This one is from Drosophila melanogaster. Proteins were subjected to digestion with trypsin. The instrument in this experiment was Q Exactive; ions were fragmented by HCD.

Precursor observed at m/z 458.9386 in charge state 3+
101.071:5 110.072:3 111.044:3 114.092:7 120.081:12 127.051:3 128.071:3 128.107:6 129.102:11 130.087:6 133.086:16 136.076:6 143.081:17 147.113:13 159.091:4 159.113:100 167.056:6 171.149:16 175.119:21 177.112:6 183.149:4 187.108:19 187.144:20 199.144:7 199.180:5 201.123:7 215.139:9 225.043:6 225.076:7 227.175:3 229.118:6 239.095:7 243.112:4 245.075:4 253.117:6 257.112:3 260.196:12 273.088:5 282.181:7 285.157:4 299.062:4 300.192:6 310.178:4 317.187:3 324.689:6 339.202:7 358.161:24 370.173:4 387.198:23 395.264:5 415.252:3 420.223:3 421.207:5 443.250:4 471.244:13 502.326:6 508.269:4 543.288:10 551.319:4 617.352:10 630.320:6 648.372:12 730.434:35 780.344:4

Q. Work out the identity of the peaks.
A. 147.113 y1+ +K | 310.178 y2+ +Y | 551.319 y4+ +LQ | 648.372 y5+ +P | 324.689 y5++ | 199.144 b2+ +VV | 300.192 b3+ +T | 129.102 y1-H2O+ | 130.087 y1-NH3+ | 420.223 y3-H2O+ | 421.207 y3-NH3+ | 282.181 b3-H2O+ | 395.264 b4-H2O+ | 171.149 a2+ | 101.071 imm. Q | 136.076 imm. Y

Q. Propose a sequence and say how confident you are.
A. VVTIISNPLQYK - 99%

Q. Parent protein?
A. Small ribosomal subunit protein uS13 (RpS18, P41094), residues 67 to 78; number of other genes with the same peptide: 2.

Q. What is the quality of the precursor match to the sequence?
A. Calc. m/z 458.9379, error +1.5 ppm.

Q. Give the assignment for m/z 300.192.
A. The peak at m/z 300.192 is b3+: the first 3 residues (VVT), charge 1+.